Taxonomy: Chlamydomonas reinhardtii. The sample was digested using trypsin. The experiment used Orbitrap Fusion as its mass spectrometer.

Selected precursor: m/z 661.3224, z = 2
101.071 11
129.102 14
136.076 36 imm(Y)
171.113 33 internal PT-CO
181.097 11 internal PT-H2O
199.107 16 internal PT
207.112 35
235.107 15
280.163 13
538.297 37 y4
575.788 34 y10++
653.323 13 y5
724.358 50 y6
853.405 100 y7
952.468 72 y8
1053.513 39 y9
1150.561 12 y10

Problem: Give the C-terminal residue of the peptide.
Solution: It is arginine (R).

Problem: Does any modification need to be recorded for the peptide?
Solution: No, none to report.

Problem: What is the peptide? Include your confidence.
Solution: GNPTVEADVYTR (secure)